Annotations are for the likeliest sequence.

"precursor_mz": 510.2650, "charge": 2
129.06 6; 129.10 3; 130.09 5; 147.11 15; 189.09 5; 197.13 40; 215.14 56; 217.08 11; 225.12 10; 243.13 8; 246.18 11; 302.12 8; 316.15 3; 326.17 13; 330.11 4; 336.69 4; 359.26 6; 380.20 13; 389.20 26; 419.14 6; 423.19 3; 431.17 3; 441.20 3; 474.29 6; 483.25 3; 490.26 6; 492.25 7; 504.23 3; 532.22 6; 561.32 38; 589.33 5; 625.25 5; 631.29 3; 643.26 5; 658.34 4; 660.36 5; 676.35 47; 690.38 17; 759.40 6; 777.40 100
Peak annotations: 147.11: y1, 246.18: y2, 359.26: y3, 474.29: y4, 561.32: y5, 676.35: y6, 777.40: y7, 389.20: y7 2+, 243.13: b2, 129.10: y1-H2O, 130.09: y1-NH3, 658.34: y6-H2O, 380.20: y7-H2O 2+, 225.12: b2-H2O, 326.17: b3-H2O, 441.20: b4-H2O, 643.26: b6-H2O, 215.14: a2, 189.09: int(TD-CO), 217.08: int(TD), 316.15: int(SDI), 419.14: int(TDSD)
Interpretation: EITDSDIVK (99%)
Mods: none; Molecular formula: C43H74N10O18; Error: -2.8 ppm; Bonds covered: 7 of 8; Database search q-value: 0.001; Measured neutral mass: 1018.515 Da; Order not fixed by the main ion series: E1-I2

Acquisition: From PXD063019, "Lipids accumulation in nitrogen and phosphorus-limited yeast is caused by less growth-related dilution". Species in the dataset: Yarrowia lipolytica and Rhodotorula toruloides. The protein sample was treated with trypsin for digestion. Fragmentation was done with HCD.